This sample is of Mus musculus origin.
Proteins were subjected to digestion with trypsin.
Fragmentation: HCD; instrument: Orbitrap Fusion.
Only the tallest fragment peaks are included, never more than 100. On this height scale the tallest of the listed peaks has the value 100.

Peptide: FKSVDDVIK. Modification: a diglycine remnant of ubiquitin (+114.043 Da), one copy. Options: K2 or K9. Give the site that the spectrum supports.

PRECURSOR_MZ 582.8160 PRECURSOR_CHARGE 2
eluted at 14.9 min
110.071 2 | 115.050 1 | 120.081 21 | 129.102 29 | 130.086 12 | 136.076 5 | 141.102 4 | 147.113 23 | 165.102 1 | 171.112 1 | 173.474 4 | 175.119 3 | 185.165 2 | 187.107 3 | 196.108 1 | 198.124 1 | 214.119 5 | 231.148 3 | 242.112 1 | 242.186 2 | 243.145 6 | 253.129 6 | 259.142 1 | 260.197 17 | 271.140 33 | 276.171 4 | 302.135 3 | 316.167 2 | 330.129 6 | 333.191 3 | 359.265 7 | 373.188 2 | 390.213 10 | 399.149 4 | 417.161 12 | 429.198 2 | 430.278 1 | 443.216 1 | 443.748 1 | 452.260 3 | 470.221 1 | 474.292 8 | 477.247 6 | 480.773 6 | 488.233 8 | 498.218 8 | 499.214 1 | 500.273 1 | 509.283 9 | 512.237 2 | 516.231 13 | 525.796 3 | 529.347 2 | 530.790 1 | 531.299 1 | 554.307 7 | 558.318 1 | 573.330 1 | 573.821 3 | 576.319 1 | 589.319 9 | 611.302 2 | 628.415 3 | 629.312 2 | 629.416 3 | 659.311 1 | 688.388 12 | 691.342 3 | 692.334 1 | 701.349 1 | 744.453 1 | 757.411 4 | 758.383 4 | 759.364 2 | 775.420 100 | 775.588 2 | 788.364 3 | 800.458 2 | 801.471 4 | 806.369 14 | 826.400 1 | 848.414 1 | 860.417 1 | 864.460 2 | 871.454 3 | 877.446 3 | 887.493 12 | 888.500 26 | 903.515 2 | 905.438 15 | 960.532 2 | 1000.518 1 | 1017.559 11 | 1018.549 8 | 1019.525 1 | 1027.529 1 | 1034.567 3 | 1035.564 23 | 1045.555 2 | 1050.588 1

Site = K2; peptide = FK(+114.04)SVDDVIK. The fragment evidence, y1 at 147.113, y2 at 260.197 and y7 at 775.420, agrees with K2 but not with K9.

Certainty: 99%
Assigned peaks: 147.113 (y1), 260.197 (y2), 359.265 (y3), 474.292 (y4), 589.319 (y5), 688.388 (y6), 775.420 (y7), 1017.559 (y8), 509.283 (y8^2), 390.213 (b2), 477.247 (b3), 576.319 (b4), 691.342 (b5), 806.369 (b6), 905.438 (b7), 129.102 (y1-18), 130.086 (y1-17), 242.186 (y2-18), 757.411 (y7-18), 500.273 (y8-18^2), 373.188 (b2-17), 788.364 (b6-18), 1000.518 (b8-18), 877.446 (a7), 187.107 (SV internal), 302.135 (SVD internal), 330.129 (VDD internal), 417.161 (SVDD internal), 429.198 (VDDV internal), 443.216 (DDVI internal), 120.081 (imm F)
Likely co-fragmented peptide: KFSGDVVLAAR/2 at m/z 581.83, with 175.119 (y1), 276.171 (b2), 430.278 (y4), 529.347 (y5), 628.415 (y6), 800.458 (y8), 887.493 (y9), 1034.567 (y10)